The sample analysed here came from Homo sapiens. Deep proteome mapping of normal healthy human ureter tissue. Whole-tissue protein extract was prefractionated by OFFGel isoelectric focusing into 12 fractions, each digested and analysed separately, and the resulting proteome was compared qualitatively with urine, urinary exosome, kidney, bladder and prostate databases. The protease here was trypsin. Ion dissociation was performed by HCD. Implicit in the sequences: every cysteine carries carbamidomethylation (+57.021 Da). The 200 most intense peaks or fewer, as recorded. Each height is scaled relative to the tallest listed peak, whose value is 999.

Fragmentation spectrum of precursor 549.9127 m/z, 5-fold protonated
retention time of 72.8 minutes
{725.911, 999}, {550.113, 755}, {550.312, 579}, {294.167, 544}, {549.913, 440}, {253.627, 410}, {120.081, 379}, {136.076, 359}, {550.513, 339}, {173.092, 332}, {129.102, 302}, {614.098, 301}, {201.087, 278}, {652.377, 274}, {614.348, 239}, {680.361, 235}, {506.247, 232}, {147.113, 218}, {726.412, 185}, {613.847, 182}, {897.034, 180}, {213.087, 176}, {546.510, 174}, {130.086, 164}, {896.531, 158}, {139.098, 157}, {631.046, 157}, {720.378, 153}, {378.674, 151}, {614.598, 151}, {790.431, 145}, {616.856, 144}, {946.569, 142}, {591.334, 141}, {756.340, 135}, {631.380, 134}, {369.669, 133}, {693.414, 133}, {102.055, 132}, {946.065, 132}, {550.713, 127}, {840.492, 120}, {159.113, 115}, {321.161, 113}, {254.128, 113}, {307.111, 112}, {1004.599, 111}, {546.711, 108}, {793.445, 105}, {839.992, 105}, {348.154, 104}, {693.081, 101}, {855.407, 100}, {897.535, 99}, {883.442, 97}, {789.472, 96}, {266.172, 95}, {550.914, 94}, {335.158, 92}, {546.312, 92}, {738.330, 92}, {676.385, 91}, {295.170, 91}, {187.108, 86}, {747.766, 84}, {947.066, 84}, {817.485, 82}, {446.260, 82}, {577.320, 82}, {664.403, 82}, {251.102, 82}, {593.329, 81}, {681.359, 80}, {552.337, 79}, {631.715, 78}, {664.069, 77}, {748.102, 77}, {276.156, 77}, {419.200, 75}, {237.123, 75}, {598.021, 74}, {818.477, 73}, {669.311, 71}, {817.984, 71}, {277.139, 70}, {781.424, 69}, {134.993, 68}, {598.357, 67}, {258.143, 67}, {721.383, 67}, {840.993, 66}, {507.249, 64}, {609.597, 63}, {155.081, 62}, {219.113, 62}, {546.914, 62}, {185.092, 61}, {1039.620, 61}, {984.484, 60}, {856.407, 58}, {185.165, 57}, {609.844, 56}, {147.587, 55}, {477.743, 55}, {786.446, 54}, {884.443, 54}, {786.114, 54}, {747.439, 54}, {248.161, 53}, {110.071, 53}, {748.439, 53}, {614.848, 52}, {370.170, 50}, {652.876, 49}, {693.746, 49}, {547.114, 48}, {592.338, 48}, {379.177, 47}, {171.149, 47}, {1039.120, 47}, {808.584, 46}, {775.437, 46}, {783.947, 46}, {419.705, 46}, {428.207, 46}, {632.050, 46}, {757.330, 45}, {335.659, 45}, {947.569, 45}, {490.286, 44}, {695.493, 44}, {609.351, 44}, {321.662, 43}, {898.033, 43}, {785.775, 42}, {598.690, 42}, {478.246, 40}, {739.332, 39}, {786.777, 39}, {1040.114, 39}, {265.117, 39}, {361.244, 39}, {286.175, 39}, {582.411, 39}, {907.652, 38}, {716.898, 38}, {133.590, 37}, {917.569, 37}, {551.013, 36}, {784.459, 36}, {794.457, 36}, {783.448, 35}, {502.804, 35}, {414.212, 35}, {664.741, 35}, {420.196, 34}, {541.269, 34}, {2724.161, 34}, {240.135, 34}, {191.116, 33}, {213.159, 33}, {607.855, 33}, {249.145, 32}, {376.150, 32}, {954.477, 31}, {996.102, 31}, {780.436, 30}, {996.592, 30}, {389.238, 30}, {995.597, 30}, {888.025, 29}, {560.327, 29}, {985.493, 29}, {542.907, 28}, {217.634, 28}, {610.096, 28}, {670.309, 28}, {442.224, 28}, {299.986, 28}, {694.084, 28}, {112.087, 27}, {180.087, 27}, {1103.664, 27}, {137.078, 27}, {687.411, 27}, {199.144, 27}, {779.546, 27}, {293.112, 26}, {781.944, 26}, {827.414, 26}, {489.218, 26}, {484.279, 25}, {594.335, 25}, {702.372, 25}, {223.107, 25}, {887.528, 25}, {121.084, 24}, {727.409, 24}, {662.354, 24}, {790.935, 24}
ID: RHPDYSVVLLLRLAKTYETTLEK (prob. 99%)
Modifications: none | Bonds covered: 18 of 22 | From protein: Albumin (ALB, P02768) | Residues: 361-383
Marked peaks: 147.113 y1, 276.156 y2, 389.238 y3, 490.286 y4, 591.334 y5, 720.378 y6, 883.442 y7, 442.224 y7^2, 984.484 y8, 783.448 y13^2, 839.992 y14^2, 560.327 y14^3, 896.531 y15^2, 598.021 y15^3, 946.065 y16^2, 631.046 y16^3, 995.597 y17^2, 664.069 y17^3, 1039.120 y18^2, 693.081 y18^3, 747.439 y19^3, 785.775 y20^3, 294.167 b2, 147.587 b2^2, 506.247 b4, 253.627 b4^2, 669.311 b5, 335.158 b5^2, 756.340 b6, 378.674 b6^2, 855.407 b7, 428.207 b7^2, 954.477 b8, 477.743 b8^2, 817.485 b14^2, 129.102 y1-H2O, 130.086 y1-NH3, 258.143 y2-H2O, 702.372 y6-H2O, 887.528 y15-H2O^2, 277.139 b2-NH3, 187.108 b3-H2O^2, 489.218 b4-NH3, 738.330 b6-H2O, 369.669 b6-H2O^2, 419.200 b7-H2O^2, 716.898 b12-NH3^2, 266.172 a2, 827.414 a7, 546.312 p-H2O^5, 546.510 p-NH3^5, 549.913 p^5, 171.149 int VV-CO, 185.092 int PD-CO, 185.165 int VL-CO, 199.144 int VV, 213.087 int PD, 213.159 int VL, 223.107 int YS-CO, 237.123 int TY-CO, 251.102 int YS, 265.117 int TY, 286.175 int SVV, 293.112 int YE, 376.150 int PDY, 102.055 E immonium, 110.071 H immonium, 112.087 R-NH3 immonium, 136.076 Y immonium, 137.078 Y immonium iso1, 254.128 b4^2 iso1, 295.170 b2 iso1, 335.659 b5^2 iso1, 370.170 b6-H2O^2 iso1, 379.177 b6^2 iso1, 419.705 b7-H2O^2 iso1, 478.246 b8^2 iso1, 507.249 b4 iso1, 546.711 p-NH3^5 iso1, 546.914 p-NH3^5 iso2, 547.114 p-NH3^5 iso3, 550.113 p^5 iso1, 550.312 p^5 iso2, 550.513 p^5 iso3, 592.338 y5 iso1, 598.357 y15^3 iso1, 598.690 y15^3 iso2, 631.380 y16^3 iso1, 631.715 y16^3 iso2, 632.050 y16^3 iso3, 664.403 y17^3 iso1, 664.741 y17^3 iso2, 670.309 b5 iso1, 693.414 y18^3 iso1, 693.746 y18^3 iso2, 694.084 y18^3 iso3, 721.383 y6 iso1, 739.332 b6-H2O iso1, 783.947 y13^2 iso1, 786.114 y20^3 iso1, 786.446 y20^3 iso2, 786.777 y20^3 iso3, 817.984 b14^2 iso1, 840.492 y14^2 iso1, 840.993 y14^2 iso2, 856.407 b7 iso1, 884.443 y7 iso1, 888.025 y15-H2O^2 iso1, 897.034 y15^2 iso1, 897.535 y15^2 iso2, 898.033 y15^2 iso3, 946.569 y16^2 iso1, 947.066 y16^2 iso2, 947.569 y16^2 iso3, 985.493 y8 iso1, 996.102 y17^2 iso1, 1039.620 y18^2 iso1, 1040.114 y18^2 iso2